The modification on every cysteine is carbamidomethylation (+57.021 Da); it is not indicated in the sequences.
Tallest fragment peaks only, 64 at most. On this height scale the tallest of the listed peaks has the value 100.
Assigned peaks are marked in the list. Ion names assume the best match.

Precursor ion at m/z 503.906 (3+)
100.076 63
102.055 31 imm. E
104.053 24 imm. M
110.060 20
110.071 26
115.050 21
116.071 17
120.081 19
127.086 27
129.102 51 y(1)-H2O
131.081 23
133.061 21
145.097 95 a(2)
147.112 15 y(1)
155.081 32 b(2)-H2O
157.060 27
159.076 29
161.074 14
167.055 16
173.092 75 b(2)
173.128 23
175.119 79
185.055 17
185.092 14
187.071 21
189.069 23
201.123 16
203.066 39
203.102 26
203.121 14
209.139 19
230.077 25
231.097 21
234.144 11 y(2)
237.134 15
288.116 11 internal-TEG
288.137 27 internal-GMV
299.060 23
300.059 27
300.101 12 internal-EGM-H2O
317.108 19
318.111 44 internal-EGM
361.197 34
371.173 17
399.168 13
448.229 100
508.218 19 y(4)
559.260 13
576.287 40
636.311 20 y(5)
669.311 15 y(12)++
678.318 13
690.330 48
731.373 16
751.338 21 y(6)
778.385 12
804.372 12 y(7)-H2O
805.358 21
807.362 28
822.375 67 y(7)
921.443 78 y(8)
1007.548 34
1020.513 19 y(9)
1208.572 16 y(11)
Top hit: ATEGMVVADKNCSK
Confidence: firm
Mods: only the fixed ones | Molecular formula: C60H104N18O23S2 | Matched intensity: 38% | Backbone bonds with an ion: 10 of 13 | Source protein: Proteasome subunit beta type-7 (Psmb7, P70195) | Order not fixed by the main ion series: A1-T2, G4-M5, N11-C12

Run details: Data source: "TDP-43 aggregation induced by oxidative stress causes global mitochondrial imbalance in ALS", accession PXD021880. Derived from Mus musculus. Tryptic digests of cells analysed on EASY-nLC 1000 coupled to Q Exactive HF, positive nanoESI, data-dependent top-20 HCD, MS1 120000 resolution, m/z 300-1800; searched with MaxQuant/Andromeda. Peptides were generated by digestion with trypsin. Recorded on Q Exactive HF. Note that fragments of known charge are reported as if singly charged.